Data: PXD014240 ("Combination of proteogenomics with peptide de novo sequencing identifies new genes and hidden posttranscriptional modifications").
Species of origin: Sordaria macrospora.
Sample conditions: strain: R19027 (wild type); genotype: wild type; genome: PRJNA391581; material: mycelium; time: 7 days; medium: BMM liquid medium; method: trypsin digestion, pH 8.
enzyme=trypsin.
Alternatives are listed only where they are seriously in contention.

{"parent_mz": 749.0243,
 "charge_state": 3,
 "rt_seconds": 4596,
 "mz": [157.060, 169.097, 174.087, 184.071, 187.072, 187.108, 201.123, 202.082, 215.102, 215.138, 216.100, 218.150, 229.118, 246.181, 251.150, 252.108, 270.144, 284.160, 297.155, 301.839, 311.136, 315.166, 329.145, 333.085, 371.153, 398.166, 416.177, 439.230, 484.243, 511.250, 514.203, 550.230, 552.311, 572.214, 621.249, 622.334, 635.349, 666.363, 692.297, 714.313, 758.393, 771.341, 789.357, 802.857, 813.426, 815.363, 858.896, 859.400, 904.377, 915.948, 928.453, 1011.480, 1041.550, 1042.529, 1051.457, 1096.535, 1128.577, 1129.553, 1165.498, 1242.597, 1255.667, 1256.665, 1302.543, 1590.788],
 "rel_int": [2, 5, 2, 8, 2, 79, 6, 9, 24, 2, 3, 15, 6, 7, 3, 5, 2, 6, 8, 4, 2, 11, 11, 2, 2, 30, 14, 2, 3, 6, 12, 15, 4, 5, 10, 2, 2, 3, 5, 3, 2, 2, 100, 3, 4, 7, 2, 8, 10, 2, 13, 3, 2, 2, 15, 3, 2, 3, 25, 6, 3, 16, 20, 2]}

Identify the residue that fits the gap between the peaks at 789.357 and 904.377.
Measured gap 115.020 versus residue mass 115.027: a match to aspartate (D).

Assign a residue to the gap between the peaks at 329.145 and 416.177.
The match is serine (S): gap 87.032, residue mass 87.032.

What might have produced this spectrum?
DVNSILTSIHNFDPAAGC(+57.02)DAK
Probability: 99%

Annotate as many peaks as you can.
169.10 = int PA; 174.09 = int NS-CO; 184.07 = int NS-H2O; 187.07 = int DA; 187.11 = a(2)+; 201.12 = y(2)-NH3+; 202.08 = int NS; 215.10 = b(2)+; 215.14 = int LT; 218.15 = y(2)+; 251.15 = int IH; 252.11 = int HN; 297.16 = int PAAG; 311.14 = y(6)++; 315.17 = y(3)-H2O+; 329.15 = b(3)+; 333.09 = int GC(+57.02)D; 398.17 = b(4)-H2O+; 416.18 = b(4)+; 439.23 = int TSIH; 511.25 = b(5)-H2O+; 514.20 = int HNFD; 550.23 = y(5)+; 572.21 = int PAAGC(+57.02)D; 692.30 = y(7)+; 771.34 = y(8)-H2O+; 789.36 = y(8)+; 858.90 = y(16)++; 904.38 = y(9)+; 1051.46 = y(10)+; 1165.50 = y(11)+; 1302.54 = y(12)+

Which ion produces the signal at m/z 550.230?
mz=550.230; ion=y(5)+; description=the last 5 residues (GCDAK), charge 1+

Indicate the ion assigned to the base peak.
The peak at m/z 789.357 is the ion y(8)+, which here means the last 8 residues (PAAGCDAK), charge 1+.